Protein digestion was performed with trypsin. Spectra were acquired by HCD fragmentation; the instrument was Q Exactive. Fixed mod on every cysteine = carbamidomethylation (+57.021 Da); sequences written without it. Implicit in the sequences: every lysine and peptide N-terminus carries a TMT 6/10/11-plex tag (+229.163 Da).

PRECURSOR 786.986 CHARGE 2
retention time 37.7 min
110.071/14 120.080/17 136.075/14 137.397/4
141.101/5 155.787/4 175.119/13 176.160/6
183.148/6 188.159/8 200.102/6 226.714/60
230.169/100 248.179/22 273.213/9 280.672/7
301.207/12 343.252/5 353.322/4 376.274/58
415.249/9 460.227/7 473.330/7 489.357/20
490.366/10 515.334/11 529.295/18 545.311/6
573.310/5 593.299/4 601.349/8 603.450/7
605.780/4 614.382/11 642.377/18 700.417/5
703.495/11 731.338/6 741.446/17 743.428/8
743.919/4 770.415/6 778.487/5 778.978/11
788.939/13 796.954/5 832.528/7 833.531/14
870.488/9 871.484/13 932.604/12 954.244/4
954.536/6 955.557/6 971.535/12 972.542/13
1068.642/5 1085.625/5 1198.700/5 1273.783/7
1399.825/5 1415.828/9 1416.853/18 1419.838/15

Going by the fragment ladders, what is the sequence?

From precursor m/z 786.986 and charge 2+, the neutral mass comes to 1571.957 Da.

Reading the y ions from the C-terminus, with water plus a proton (19.018) as the start:
y1 376.274: +357.256 = K(+229.16)
y2 489.357: +113.083 = L/I
y4 703.495: +214.138 = a gap that could be L/I + T
y5 832.528: +129.033 = E
Between the last y ion and the whole peptide (MH+): 740.44 = a gap, left open

We read the b series from the N-terminus, starting from a proton (1.007):
b1 301.207: +300.200 = A with the terminal +229.16
b2 415.249: +114.042 = N
b3 529.295: +114.046 = N
b4 642.377: +113.082 = L/I
b5 741.446: +99.069 = V
b6 870.488: +129.042 = E
b7 971.535: +101.047 = T
The gap from the last b ion to the whole peptide (MH+, less water) is 583.42, which corresponds to a gap, left open

Joining the ladders at b 971.535 and y 489.357: 113.08 = L/I

Peptide: ANNLVETILK | calculated mass: 1571.965 Da. The mass differences alone cannot distinguish L from I.

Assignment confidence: secure
Matched peaks: tag ion (230.169) | a1 (273.213) | b1 (301.207) | y1 (376.274) | b2 (415.249) | y2 (489.357) | y2 iso1 (490.366) | b3 (529.295) | a4 (614.382) | b4 (642.377) | y4 (703.495) | b5 (741.446) | p-NH3(2+) (778.487) | y5 (832.528) | b6 (870.488) | b7 (971.535) | b7 iso1 (972.542)